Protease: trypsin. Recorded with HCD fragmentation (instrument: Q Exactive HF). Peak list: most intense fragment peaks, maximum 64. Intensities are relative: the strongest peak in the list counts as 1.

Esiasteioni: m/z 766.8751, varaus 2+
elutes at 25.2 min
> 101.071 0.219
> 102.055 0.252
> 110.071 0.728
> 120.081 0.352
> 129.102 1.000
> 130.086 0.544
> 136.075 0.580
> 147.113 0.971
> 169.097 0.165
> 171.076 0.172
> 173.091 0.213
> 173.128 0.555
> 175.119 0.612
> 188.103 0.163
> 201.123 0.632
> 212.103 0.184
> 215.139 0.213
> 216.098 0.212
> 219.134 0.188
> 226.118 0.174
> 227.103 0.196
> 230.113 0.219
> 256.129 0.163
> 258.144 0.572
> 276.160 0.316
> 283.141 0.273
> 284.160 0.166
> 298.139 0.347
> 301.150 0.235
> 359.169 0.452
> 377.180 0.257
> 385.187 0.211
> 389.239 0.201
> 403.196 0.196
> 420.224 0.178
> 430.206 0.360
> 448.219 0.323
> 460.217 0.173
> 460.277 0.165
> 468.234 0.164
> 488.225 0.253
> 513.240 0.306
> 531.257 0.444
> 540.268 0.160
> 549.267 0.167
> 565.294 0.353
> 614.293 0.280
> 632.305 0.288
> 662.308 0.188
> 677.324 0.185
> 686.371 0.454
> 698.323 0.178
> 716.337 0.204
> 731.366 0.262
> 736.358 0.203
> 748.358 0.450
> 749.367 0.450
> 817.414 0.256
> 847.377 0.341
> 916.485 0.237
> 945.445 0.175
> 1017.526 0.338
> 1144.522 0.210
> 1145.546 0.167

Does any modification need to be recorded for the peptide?
No reportable modification.

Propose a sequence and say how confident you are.
YTNHTVMPEALEK, probability 99%

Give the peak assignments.
102.055 → imm(E)
110.071 → imm(H)
129.102 → y1-H2O
130.086 → y1-NH3
136.075 → imm(Y)
147.113 → y1
258.144 → y2-H2O
276.160 → y2
298.139 → PEA internal
389.239 → y3
460.277 → y4
540.268 → PEALE internal
686.371 → y6
698.323 → b6-H2O
716.337 → b6
817.414 → y7
847.377 → b7
916.485 → y8
1017.526 → y9
1144.522 → b10

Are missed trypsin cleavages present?
No site was missed.

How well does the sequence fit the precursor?
The computed m/z is 766.8743; the error is therefore +1.0 ppm.

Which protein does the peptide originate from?
Alpha-1,4 glucan phosphorylase (PCOR1329_LOCUS20764, A0ABN9RHF7, Prorocentrum cordatum), residues 394 to 406 (not unique: other genes encoding it, 1).